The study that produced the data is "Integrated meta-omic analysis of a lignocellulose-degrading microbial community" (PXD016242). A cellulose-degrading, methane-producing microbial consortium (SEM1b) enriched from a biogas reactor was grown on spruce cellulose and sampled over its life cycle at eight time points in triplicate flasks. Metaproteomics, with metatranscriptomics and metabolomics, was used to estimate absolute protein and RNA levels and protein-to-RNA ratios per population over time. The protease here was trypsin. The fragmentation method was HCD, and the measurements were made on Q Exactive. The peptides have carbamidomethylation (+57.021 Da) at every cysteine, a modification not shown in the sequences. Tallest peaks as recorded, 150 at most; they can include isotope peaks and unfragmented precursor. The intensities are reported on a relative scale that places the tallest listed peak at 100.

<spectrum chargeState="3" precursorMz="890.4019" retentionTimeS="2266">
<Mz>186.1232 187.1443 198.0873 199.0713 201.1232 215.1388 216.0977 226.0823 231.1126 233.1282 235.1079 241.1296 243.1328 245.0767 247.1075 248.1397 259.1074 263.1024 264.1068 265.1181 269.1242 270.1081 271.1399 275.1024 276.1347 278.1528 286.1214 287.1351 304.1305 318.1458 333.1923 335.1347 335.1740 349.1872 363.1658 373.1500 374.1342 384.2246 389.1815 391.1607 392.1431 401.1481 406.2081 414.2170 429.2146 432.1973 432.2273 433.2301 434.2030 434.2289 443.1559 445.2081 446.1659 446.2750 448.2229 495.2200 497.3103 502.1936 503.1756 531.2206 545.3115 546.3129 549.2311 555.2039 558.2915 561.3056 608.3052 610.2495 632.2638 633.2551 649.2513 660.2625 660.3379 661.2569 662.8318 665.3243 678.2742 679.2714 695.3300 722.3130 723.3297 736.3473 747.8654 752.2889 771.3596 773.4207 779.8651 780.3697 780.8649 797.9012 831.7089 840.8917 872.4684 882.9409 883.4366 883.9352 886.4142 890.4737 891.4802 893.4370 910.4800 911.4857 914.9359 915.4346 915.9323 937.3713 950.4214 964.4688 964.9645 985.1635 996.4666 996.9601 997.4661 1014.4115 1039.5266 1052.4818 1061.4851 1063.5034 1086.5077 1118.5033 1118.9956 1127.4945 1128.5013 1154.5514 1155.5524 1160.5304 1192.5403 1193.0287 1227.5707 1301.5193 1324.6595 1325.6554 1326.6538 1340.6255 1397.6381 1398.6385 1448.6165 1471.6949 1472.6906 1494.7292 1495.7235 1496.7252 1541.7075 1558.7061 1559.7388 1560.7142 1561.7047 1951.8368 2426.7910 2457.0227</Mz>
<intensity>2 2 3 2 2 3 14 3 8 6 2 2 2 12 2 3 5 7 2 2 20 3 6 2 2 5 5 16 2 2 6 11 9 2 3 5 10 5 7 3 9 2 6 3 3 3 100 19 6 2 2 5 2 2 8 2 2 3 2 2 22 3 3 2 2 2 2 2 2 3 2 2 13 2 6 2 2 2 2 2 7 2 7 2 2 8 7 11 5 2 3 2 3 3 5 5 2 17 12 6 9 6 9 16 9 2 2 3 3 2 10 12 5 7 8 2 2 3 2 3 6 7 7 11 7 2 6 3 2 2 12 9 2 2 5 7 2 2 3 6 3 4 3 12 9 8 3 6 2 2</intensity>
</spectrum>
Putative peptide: ASQFDEYGNVSM[Oxidation]GIDEHIDIPGMK [99%]
PTMs: oxidation on M12; Molecular formula: C114H173N29O41S2; Calculated monoisotopic mass: 2668.1785 Da; Matched intensity: 66%; Bond coverage: 18 of 23; Protein: Large ribosomal subunit protein uL5 (rpl5, O26124); Position in protein: 88-111; Measured neutral mass: 2668.184 Da; Residues the ladder does not order: A1-Q3, N9-V10, G13-I14, M23-K24
Ions assigned:
198.0873	SQ-H2O internal
216.0977	SQ internal
235.1079	FD-CO internal
245.0767	DE internal
248.1397	QF-CO internal
263.1024	FD internal
264.1068	FD internal iso1
269.1242	b3-H2O
270.1081	b3-NH3
271.1399	GNV internal
276.1347	QF internal
278.1528	y2
286.1214	PGM internal
287.1351	b3
318.1458	y3-NH3
335.1347	YGN internal
335.1740	y3
363.1658	SQF internal
374.1342	FDE-H2O internal
391.1607	QFD internal
392.1431	FDE internal
406.2081	a4
414.2170	y4-H2O
432.2273	y4
433.2301	y4 iso1
434.2030	b4
495.2200	IDEH internal
531.2206	b5-H2O
545.3115	y5
546.3129	y5 iso1
549.2311	b5
660.2625	b6-H2O
660.3379	y6
662.8318	y12++
678.2742	b6
679.2714	b6 iso1
736.3473	y13++
747.8654	y14-CH4SO++
771.3596	y14-NH3++
773.4207	y7
779.8651	y14++
780.3697	y14++ iso1
780.8649	y14++ iso2
886.4142	y16++
910.4800	y8
911.4857	y8 iso1
914.9359	y17++
915.4346	y17++ iso1
915.9323	y17++ iso2
964.4688	y18-CH4SO++
964.9645	y18-CH4SO++ iso1
996.4666	y18++
996.9601	y18++ iso1
997.4661	y18++ iso2
1039.5266	y9
1052.4818	y19-NH3++
1118.5033	y20++
1118.9956	y20++ iso1
1154.5514	y10
1155.5524	y10 iso1
1324.6595	y12
1325.6554	y12 iso1
1326.6538	y12 iso2
1471.6949	y13
1472.6906	y13 iso1
1494.7292	y14-CH4SO
1495.7235	y14-CH4SO iso1
1496.7252	y14-CH4SO iso2
1541.7075	y14-NH3
1558.7061	y14